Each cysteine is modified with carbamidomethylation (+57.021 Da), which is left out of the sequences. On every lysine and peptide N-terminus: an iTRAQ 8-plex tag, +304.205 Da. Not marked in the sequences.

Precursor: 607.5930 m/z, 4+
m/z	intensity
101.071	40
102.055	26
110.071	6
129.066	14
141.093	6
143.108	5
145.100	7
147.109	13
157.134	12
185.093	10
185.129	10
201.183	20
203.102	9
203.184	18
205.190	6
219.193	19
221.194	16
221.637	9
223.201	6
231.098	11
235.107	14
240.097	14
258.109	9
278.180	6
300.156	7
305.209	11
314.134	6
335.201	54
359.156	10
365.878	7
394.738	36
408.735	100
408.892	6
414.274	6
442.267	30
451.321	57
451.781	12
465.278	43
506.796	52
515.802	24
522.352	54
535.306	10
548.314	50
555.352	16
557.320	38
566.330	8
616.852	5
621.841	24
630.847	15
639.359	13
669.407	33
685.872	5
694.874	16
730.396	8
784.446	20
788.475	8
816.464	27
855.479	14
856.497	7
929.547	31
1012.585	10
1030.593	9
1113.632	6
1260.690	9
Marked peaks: 451.321 y(1); 522.352 y(2); 784.446 y(4); 855.479 y(5); 442.267 b(1); 221.637 b(1)++; 555.352 b(2); 278.180 b(2)++; 335.201 b(3)++; 816.464 b(4); 408.735 b(4)++; 929.547 b(5); 465.278 b(5)++; 1030.593 b(6); 515.802 b(6)++; 566.330 b(7)++; 1260.690 b(8); 630.847 b(8)++; 694.874 b(9)++; 730.396 b(10)++; 1012.585 b(6)-H2O; 506.796 b(6)-H2O++; 1113.632 b(7)-H2O; 557.320 b(7)-H2O++; 621.841 b(8)-H2O++; 685.872 b(9)-H2O++; 414.274 a(1); 157.134 internal-AL-CO; 185.093 internal-TT-H2O; 185.129 internal-AL; 203.102 internal-TT; 231.098 internal-TE; 240.097 internal-EQ-H2O; 258.109 internal-EQ; 300.156 internal-LAD; 359.156 internal-TEQ; 101.071 imm(Q); 102.055 imm(E); 110.071 imm(H); 305.209 tag ion
Candidate: HLNFLTTEQALADFAK
Estimated confidence: 0.99
Formula: C97[13C]14H175N27[15N]2O31
Theoretical neutral mass: 2426.3419 Da
Error: +0.4 ppm
Cleavages seen: 14 of 15

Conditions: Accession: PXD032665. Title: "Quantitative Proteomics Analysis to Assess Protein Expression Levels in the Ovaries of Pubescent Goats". Species sampled: Capra hircus. Enzyme used for proteolysis: trypsin. Instrument = Q Exactive HF.